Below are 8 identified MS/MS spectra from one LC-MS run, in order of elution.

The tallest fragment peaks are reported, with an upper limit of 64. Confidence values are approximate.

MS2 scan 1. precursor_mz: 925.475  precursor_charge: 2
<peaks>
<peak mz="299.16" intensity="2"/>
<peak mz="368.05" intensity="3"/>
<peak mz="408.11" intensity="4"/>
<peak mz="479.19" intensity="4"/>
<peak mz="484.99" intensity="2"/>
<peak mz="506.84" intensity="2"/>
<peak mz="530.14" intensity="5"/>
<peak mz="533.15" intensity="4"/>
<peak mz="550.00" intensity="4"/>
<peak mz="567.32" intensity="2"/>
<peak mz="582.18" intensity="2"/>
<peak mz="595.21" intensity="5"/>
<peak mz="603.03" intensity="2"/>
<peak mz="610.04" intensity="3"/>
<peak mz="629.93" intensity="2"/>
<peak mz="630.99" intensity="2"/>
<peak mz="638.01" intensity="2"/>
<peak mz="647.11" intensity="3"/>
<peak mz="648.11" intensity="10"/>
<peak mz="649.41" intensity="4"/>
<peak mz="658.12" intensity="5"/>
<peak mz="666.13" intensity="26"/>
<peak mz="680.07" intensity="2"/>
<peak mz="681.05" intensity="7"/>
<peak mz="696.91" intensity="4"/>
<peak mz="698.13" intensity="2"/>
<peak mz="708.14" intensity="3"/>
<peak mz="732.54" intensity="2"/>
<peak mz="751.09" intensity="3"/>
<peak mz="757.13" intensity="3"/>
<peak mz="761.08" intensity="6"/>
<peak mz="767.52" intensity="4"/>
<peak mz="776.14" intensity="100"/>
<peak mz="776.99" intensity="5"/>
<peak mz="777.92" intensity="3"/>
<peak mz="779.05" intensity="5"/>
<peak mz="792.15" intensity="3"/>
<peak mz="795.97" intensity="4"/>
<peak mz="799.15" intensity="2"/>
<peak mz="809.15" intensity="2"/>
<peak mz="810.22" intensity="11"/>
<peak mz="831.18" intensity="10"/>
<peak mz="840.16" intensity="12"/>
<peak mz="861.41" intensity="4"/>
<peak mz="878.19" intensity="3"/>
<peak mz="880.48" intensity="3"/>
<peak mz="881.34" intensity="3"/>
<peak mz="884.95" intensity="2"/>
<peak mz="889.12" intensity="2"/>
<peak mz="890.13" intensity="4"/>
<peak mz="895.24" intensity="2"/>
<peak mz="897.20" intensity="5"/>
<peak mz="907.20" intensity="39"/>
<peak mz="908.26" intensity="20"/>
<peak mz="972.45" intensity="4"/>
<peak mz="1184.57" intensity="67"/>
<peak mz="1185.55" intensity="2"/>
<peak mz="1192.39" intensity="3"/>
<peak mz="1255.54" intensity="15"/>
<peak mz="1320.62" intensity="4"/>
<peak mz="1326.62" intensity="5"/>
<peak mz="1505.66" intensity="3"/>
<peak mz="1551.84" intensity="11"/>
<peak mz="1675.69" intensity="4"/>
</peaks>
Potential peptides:
1. AVQPQAAPDSQVQGQAVR 99%
Modifications: none | Formula: C77H128N26O27 | Precursor neutral mass: 1848.935 Da
Peak assignments: 530.14 -> y5; 658.12 -> y6; 972.45 -> y9; 1184.57 -> y11; 1255.54 -> y12; 1326.62 -> y13; 1551.84 -> y15; 776.14 -> y15^2; 840.16 -> y16^2; 299.16 -> b3; 595.21 -> b6; 666.13 -> b7; 878.19 -> b9; 1192.39 -> b12; 1320.62 -> b13; 1505.66 -> b15; 1675.69 -> b17; 831.18 -> y16-H2O^2; 648.11 -> b7-H2O; 649.41 -> b7-NH3; 861.41 -> b9-NH3; 368.05 -> a4; 567.32 -> a6; 1185.55 -> y11 13C

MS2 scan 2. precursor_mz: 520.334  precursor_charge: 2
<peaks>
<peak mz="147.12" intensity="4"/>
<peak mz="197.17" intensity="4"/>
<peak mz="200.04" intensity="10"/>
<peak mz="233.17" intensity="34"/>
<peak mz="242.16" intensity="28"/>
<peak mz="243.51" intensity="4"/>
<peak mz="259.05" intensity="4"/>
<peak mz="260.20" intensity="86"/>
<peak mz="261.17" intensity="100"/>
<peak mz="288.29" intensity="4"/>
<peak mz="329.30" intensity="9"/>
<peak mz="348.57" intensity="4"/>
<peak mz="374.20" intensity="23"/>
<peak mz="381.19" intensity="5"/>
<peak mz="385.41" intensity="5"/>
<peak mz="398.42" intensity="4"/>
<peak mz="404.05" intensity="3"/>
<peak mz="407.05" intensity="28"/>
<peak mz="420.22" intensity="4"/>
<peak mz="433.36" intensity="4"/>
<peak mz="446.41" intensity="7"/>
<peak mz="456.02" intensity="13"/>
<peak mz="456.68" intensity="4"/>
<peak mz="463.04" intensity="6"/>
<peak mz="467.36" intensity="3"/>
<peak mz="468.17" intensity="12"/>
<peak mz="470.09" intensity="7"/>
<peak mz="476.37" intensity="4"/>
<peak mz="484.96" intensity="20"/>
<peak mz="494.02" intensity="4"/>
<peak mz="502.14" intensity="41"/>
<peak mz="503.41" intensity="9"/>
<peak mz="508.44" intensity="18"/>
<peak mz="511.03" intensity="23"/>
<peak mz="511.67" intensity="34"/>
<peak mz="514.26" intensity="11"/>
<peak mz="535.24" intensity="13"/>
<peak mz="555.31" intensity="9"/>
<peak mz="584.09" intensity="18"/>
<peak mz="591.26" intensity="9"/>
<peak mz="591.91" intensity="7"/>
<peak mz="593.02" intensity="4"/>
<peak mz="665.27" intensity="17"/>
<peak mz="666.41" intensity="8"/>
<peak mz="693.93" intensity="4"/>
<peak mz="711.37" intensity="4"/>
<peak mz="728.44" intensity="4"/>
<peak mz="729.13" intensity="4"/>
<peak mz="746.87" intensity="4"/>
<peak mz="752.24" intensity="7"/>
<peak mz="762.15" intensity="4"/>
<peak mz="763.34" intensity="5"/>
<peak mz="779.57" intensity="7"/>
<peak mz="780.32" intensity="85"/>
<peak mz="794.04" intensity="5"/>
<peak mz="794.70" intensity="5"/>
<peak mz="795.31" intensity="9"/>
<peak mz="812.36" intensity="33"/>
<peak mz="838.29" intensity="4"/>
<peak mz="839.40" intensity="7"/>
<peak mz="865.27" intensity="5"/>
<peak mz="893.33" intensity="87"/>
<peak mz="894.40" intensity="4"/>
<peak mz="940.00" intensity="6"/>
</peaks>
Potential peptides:
1. NLTRVPVLK 99%
Modifications: none | Formula: C47H86N14O12 | Precursor neutral mass: 1038.653 Da
Peak assignments: 147.12 -> y1; 260.20 -> y2; 456.02 -> y4; 555.31 -> y5; 711.37 -> y6; 812.36 -> y7; 407.05 -> y7^2; 329.30 -> b3; 484.96 -> b4; 584.09 -> b5; 780.32 -> b7; 893.33 -> b8; 795.31 -> y7-NH3; 468.17 -> b4-NH3; 762.15 -> b7-H2O; 763.34 -> b7-NH3; 200.04 -> a2; 511.03 -> prec-H2O^2; 894.40 -> b8 13C

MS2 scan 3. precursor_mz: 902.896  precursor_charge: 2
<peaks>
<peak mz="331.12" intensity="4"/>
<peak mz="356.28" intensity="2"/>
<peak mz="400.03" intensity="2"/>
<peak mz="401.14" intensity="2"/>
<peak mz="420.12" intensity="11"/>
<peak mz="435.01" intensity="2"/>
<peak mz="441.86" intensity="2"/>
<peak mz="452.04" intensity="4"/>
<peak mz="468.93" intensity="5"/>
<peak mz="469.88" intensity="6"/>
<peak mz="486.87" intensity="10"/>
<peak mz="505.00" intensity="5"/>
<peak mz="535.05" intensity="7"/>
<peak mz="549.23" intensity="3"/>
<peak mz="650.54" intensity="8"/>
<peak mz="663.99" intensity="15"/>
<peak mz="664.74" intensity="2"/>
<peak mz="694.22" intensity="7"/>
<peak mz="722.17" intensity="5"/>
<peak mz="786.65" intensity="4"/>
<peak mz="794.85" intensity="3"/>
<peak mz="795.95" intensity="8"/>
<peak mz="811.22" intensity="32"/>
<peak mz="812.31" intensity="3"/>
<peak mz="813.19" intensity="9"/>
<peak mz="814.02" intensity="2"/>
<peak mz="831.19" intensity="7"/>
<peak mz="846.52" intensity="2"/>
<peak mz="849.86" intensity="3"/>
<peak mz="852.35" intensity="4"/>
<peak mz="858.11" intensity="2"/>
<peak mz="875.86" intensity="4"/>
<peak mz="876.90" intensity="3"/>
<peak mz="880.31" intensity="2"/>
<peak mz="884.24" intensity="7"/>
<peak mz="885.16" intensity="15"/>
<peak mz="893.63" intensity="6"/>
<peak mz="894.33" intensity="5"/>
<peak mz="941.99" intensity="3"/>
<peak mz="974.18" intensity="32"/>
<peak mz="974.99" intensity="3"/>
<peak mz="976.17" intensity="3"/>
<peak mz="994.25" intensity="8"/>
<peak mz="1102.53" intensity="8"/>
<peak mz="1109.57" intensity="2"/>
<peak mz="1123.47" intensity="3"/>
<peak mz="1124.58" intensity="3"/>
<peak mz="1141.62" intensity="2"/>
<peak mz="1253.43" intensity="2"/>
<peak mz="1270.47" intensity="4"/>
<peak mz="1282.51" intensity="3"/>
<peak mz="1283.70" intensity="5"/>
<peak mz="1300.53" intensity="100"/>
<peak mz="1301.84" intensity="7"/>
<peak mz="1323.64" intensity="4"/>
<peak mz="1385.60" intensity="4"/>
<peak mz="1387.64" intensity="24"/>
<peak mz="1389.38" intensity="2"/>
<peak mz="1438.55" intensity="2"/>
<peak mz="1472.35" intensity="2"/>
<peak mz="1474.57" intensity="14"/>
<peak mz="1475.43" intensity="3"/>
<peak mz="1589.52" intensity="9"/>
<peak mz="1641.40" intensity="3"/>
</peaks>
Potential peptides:
1. TNDSSPTQYFEDSSVK 99%
Modifications: none | Formula: C76H113N19O32 | Precursor neutral mass: 1803.777 Da
Peak assignments: 420.12 -> y4; 535.05 -> y5; 663.99 -> y6; 811.22 -> y7; 974.18 -> y8; 1102.53 -> y9; 1300.53 -> y11; 650.54 -> y11^2; 1387.64 -> y12; 694.22 -> y12^2; 1474.57 -> y13; 1589.52 -> y14; 852.35 -> y15^2; 331.12 -> b3; 505.00 -> b5; 831.19 -> b8; 994.25 -> b9; 1270.47 -> b11; 1385.60 -> b12; 1472.35 -> b13; 1282.51 -> y11-H2O; 400.03 -> b4-H2O; 401.14 -> b4-NH3; 486.87 -> b5-H2O; 813.19 -> b8-H2O; 1123.47 -> b10-H2O; 1253.43 -> b11-NH3; 1641.40 -> b15-NH3; 812.31 -> y7 13C; 814.02 -> b8-H2O 13C; 974.99 -> y8 13C; 1475.43 -> y13 13C

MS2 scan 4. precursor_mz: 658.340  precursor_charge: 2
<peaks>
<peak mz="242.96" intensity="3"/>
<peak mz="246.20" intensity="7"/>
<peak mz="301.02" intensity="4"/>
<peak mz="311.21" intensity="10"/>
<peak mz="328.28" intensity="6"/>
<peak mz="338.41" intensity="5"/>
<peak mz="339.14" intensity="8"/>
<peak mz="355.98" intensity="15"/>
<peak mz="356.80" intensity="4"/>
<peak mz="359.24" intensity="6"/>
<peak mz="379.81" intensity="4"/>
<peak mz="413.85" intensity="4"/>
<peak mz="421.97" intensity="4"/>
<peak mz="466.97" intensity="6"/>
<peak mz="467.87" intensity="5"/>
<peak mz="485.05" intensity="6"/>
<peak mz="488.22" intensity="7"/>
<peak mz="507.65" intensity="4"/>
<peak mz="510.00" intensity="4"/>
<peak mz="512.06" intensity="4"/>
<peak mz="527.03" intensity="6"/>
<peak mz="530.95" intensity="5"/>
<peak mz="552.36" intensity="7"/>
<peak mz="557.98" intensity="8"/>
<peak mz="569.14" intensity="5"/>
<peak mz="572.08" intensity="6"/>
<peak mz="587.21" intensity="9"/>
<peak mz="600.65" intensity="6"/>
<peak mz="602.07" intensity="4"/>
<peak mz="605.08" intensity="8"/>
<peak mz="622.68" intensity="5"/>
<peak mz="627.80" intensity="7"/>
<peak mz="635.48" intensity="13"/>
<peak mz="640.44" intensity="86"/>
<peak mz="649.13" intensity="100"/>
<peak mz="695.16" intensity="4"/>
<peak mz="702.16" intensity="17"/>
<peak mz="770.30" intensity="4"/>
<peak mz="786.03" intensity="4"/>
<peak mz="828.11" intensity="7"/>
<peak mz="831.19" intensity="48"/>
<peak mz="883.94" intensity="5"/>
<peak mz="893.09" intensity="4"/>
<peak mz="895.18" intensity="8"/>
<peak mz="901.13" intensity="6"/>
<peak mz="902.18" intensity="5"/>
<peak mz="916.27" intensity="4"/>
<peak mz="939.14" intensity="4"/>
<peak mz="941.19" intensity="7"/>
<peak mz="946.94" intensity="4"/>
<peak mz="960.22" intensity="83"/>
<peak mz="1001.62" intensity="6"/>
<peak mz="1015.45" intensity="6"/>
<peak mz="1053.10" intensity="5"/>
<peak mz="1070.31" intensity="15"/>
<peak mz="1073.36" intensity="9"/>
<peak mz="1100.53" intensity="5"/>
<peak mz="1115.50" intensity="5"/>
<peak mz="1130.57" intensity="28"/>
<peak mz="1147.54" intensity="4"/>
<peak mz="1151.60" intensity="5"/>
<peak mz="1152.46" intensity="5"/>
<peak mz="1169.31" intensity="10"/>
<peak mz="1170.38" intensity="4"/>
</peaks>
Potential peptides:
1. ANGLEEDVEIVK 99%
Modifications: none | Formula: C56H94N14O22 | Precursor neutral mass: 1314.665 Da
Peak assignments: 359.24 -> y3; 488.22 -> y4; 587.21 -> y5; 702.16 -> y6; 831.19 -> y7; 960.22 -> y8; 1073.36 -> y9; 1130.57 -> y10; 242.96 -> b3; 355.98 -> b4; 485.05 -> b5; 828.11 -> b8; 1070.31 -> b10; 1169.31 -> b11; 569.14 -> y5-H2O; 466.97 -> b5-H2O; 939.14 -> b9-H2O; 649.13 -> prec-H2O^2; 356.80 -> b4 13C; 1170.38 -> b11 13C

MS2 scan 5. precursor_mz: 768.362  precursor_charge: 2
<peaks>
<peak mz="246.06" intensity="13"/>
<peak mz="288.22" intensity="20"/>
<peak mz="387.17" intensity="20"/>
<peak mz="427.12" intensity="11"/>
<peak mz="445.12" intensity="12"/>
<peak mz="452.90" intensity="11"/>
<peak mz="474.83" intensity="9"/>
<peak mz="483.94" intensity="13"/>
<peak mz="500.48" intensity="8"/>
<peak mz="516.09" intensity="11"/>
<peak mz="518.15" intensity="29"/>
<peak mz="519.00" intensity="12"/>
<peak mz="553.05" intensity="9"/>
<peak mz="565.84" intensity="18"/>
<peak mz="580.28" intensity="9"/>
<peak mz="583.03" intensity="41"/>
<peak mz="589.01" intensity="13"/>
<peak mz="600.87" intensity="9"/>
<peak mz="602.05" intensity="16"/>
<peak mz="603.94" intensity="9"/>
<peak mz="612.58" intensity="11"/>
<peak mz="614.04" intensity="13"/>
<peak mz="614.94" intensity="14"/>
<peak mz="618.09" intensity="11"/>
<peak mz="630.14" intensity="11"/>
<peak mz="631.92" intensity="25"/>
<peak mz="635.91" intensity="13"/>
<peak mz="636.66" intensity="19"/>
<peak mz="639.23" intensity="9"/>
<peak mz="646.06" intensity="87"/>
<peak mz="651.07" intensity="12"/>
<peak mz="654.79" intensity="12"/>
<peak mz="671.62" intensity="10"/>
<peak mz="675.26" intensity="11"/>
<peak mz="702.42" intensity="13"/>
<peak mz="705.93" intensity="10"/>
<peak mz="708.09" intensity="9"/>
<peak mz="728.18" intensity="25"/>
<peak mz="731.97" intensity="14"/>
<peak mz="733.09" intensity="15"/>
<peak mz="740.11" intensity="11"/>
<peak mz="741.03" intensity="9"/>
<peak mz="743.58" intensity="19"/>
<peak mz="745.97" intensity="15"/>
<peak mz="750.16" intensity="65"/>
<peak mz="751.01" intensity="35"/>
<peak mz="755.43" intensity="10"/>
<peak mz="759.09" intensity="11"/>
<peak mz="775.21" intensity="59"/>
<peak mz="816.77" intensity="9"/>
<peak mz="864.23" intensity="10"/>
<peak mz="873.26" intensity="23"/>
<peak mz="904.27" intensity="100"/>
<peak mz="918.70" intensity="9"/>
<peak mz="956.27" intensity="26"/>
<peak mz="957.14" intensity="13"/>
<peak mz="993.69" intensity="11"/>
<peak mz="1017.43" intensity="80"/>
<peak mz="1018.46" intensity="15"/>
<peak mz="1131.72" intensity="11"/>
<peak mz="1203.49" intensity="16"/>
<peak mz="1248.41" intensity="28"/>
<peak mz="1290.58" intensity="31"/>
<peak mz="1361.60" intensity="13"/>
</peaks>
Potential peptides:
1. MNSGEIEEGAMVLR 99%
Modifications: none | Formula: C62H106N18O23S2 | Precursor neutral mass: 1534.709 Da
Peak assignments: 288.22 -> y2; 387.17 -> y3; 518.15 -> y4; 589.01 -> y5; 775.21 -> y7; 904.27 -> y8; 452.90 -> y8^2; 1017.43 -> y9; 1203.49 -> y11; 1290.58 -> y12; 246.06 -> b2; 631.92 -> b6; 1248.41 -> b12; 1361.60 -> b13; 614.04 -> b6-H2O; 873.26 -> b8-NH3; 646.06 -> y6 or y12^2; 1018.46 -> y9 13C

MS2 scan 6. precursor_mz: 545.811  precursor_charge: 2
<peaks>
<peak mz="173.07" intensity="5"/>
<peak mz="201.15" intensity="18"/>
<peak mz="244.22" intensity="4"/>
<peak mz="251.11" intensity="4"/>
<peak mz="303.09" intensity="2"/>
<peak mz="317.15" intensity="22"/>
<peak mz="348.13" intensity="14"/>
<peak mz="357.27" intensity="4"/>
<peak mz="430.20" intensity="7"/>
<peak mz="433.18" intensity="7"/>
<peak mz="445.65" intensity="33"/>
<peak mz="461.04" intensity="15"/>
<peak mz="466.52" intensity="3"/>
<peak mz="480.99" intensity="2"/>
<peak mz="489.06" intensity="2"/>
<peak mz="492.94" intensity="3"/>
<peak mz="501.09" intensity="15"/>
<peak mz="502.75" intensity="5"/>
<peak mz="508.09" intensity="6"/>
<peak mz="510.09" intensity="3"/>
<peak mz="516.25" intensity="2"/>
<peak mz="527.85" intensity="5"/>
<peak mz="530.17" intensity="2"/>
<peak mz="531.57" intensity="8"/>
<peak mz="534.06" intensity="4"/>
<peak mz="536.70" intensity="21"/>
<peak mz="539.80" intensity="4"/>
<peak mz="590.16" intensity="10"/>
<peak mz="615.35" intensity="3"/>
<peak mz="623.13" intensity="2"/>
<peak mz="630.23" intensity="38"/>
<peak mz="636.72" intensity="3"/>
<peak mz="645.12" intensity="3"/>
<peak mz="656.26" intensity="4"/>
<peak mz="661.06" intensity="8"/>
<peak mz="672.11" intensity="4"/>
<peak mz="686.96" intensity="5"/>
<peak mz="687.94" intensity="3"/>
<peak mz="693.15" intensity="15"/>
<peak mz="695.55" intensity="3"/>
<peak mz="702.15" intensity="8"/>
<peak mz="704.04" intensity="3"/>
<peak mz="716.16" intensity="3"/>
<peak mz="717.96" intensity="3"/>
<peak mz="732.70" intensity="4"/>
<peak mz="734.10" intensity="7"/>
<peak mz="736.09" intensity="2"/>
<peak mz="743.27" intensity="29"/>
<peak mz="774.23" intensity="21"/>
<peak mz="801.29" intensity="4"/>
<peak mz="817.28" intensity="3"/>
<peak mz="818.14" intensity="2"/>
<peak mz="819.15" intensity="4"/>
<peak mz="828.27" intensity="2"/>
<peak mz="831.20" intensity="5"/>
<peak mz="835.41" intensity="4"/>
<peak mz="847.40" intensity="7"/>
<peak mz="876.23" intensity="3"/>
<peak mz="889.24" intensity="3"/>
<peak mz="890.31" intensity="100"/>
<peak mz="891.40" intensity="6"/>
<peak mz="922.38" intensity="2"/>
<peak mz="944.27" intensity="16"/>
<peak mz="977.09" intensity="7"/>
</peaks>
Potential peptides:
1. AEFLEAIGLK 99%
Modifications: none | Formula: C51H83N11O15 | Precursor neutral mass: 1089.607 Da
Peak assignments: 317.15 -> y3; 430.20 -> y4; 501.09 -> y5; 630.23 -> y6; 743.27 -> y7; 890.31 -> y8; 445.65 -> y8^2; 201.15 -> b2; 348.13 -> b3; 461.04 -> b4; 590.16 -> b5; 661.06 -> b6; 774.23 -> b7; 831.20 -> b8; 944.27 -> b9; 173.07 -> a2; 433.18 -> a4; 536.70 -> prec-H2O^2; 891.40 -> y8 13C

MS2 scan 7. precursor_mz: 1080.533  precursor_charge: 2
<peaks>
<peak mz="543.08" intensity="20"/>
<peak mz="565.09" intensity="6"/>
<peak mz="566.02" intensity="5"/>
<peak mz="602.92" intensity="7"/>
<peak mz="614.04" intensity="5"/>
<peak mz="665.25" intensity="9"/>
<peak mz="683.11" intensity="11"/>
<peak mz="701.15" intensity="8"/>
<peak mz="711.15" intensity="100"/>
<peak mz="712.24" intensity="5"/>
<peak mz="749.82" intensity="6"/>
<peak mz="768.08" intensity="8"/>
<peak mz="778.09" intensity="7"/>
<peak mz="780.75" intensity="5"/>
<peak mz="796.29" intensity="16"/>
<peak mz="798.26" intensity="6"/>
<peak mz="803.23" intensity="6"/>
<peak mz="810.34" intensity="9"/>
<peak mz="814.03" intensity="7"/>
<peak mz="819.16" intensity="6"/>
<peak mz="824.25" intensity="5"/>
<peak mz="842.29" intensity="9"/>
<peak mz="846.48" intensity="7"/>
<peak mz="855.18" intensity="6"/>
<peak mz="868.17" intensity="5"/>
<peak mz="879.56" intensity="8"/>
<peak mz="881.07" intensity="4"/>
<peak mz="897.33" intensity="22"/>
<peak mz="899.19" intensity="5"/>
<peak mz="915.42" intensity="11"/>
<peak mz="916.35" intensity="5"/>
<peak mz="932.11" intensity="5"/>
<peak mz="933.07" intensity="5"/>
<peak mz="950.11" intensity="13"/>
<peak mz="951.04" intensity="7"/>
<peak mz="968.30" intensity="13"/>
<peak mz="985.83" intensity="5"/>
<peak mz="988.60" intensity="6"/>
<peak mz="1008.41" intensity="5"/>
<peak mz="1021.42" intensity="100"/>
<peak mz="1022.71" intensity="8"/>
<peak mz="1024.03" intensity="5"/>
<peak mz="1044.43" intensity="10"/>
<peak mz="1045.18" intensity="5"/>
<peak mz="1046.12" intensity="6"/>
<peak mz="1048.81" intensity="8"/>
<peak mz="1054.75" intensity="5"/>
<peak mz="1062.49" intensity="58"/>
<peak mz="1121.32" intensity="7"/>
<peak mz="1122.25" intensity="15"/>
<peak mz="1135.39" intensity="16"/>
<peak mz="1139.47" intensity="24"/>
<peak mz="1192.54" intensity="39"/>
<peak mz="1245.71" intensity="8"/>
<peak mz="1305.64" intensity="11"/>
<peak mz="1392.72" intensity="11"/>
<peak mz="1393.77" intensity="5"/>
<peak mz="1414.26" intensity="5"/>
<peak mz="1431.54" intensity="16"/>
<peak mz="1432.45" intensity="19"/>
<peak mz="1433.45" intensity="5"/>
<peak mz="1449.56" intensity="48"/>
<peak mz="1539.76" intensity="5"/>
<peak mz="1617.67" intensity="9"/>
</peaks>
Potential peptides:
1. ENVYDFSLGNPNVPAPEAVK 99%
Modifications: none | Formula: C97H146N24O32 | Precursor neutral mass: 2159.051 Da
Peak assignments: 543.08 -> y5; 711.15 -> y7; 810.34 -> y8; 1021.42 -> y10; 1135.39 -> y11; 1192.54 -> y12; 1305.64 -> y13; 1392.72 -> y14; 1539.76 -> y15; 768.08 -> b6; 855.18 -> b7; 968.30 -> b8; 1139.47 -> b10; 1449.56 -> b13; 1617.67 -> b15; 950.11 -> y18-H2O^2; 1008.41 -> b9-NH3; 1121.32 -> b10-H2O; 1431.54 -> b13-H2O; 1432.45 -> b13-NH3; 712.24 -> y7 13C; 1393.77 -> y14 13C; 1433.45 -> b13-NH3 13C

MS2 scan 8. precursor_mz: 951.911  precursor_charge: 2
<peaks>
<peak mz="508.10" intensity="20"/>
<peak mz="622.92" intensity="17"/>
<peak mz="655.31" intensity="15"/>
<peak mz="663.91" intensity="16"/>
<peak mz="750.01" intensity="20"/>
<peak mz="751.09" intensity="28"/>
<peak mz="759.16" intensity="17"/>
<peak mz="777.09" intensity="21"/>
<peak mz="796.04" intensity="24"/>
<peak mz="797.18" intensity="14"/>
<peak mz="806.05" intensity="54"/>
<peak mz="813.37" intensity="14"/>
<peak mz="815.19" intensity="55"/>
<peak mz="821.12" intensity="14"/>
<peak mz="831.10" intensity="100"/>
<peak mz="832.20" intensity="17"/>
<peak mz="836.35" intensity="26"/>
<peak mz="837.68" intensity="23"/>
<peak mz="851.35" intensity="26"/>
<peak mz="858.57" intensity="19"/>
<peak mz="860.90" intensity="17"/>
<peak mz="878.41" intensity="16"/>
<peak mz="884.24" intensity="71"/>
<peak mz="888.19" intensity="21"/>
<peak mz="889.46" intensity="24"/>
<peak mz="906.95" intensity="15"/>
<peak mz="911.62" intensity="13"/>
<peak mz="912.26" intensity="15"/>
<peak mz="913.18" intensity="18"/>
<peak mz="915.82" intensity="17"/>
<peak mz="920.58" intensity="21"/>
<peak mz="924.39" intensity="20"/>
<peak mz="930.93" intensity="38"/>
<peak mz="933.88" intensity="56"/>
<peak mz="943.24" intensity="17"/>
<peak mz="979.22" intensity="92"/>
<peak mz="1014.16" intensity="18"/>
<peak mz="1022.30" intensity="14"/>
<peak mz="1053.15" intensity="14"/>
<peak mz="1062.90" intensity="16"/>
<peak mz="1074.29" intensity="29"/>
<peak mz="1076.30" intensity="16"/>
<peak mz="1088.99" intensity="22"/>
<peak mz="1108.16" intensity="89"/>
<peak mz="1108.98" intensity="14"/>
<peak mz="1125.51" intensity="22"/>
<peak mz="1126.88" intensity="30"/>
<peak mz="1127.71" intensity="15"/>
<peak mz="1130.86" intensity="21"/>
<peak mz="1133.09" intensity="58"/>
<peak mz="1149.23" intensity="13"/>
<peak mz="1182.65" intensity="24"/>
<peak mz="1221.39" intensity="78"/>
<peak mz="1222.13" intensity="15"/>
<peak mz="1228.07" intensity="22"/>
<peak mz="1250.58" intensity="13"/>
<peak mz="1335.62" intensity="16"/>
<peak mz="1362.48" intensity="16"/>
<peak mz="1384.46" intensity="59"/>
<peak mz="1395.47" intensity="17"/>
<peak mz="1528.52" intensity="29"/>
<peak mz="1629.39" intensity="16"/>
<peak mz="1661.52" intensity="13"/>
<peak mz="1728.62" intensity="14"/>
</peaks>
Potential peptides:
1. WSTGSYLEC(nem)QDFWR 99%
Modifications: N-ethylmaleimide on C9 | Formula: C87H115N21O26S | Precursor neutral mass: 1901.807 Da
Peak assignments: 508.10 -> y3; 751.09 -> y5; 979.22 -> y6; 1108.16 -> y7; 1221.39 -> y8; 1384.46 -> y9; 1528.52 -> y11; 815.19 -> y12^2; 924.39 -> b8; 1395.47 -> b11; 1728.62 -> b13; 1108.98 -> y7 13C

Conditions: The protease used was trypsin. Mass spectrometer Orbitrap Fusion Lumos, fragmentation CID. The fragment scans are low resolution (about ±0.5 m/z).